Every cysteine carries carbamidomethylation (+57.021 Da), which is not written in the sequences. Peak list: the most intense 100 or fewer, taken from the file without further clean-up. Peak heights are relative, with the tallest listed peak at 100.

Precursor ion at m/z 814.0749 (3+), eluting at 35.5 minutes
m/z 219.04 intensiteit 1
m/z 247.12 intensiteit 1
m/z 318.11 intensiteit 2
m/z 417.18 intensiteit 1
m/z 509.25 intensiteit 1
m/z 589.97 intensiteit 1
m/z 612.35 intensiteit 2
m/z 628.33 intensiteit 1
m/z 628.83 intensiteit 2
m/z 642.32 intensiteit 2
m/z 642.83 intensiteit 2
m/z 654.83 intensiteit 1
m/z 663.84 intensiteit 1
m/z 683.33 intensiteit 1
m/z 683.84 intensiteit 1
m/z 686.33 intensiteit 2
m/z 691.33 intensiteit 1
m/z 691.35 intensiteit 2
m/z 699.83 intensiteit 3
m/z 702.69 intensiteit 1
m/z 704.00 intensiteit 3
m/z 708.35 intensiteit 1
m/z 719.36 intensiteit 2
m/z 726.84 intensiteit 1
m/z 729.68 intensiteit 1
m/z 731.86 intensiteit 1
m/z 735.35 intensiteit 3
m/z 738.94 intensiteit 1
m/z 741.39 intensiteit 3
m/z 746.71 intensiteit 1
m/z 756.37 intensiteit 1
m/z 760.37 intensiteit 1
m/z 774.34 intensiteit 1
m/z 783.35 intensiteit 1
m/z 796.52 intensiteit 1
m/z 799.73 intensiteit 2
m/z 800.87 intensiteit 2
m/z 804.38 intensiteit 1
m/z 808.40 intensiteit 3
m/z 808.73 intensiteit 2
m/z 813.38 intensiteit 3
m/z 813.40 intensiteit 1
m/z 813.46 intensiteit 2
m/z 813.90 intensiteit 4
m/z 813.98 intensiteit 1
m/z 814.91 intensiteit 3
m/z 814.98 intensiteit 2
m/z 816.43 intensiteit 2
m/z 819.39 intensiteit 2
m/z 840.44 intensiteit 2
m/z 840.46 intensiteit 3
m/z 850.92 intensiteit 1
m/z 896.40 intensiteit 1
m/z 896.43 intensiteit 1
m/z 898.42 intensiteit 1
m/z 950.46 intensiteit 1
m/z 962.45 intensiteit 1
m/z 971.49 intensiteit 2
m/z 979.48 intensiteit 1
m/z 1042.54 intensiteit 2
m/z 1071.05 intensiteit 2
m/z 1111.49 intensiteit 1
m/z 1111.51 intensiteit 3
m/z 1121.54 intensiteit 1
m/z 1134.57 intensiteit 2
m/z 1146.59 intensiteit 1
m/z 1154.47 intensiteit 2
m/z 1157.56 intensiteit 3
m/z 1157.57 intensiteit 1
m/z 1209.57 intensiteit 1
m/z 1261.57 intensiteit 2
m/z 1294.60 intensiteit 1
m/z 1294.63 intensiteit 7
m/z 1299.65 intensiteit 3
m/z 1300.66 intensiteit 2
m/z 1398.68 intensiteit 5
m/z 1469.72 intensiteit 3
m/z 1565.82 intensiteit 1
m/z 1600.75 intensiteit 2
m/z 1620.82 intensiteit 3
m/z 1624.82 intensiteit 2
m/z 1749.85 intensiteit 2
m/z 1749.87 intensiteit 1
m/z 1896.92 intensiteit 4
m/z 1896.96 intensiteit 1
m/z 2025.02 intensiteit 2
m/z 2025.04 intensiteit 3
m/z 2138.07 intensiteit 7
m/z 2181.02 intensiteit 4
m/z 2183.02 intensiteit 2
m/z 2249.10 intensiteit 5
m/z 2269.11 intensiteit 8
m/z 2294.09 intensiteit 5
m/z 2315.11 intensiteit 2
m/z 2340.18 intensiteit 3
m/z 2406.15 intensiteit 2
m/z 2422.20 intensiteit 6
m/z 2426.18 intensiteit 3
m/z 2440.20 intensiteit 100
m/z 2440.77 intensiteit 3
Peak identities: 612.35 = y6+, 741.39 = y7+ +E, 840.46 = y8+ +V, 971.49 = y9+ +M, 1042.54 = y10+ +A, 1157.56 = y11+ +D, 1294.63 = y12+ +H, 683.33 = y13++ +A, 1620.82 = y16+ +ALA, 1749.85 = y17+ +E, 1896.92 = y18+ +F, 2025.02 = y19+ +K, 1134.57 = y21++ +EN, 691.35 = b6+, 1146.59 = b11+, 642.32 = b12++ +H, 1398.68 = b13+ +D, 699.83 = b13++, 1469.72 = b14+ +A, 735.35 = b14++, 1600.75 = b15+ +M, 800.87 = b15++, 2181.02 = b21+, 2294.09 = b22+ +L, 691.33 = b13-NH3++, 726.84 = b14-NH3++, 808.40 = prec-NH3+++, 2440.20 = prec+, 318.11 = int(DAM), 417.18 = int(DAMV), 683.84 = y13++ isotope, 808.73 = prec-NH3+++ isotope
Proposed peptides:
1. TAENKFEALAAHDAMVESHGALK | 99%
Mods: none
Calculated mass: 2439.1853 Da
Mass error: +7.2 ppm
Intensity explained: 59%
Protein: Fumarate hydratase class II (fumC, A0A3M7LEN2)
Position in protein: 260-282
Organism: Chryseobacterium nematophagum

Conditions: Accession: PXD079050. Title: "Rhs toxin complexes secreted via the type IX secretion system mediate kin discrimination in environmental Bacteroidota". Organism of origin: Chryseobacterium nematophagum. Sample details: material: culture supernatant (secreted proteins); time: overnight culture; extract: TCA precipitation. Cleavage enzyme: trypsin. Instrument for these spectra: timsTOF HT.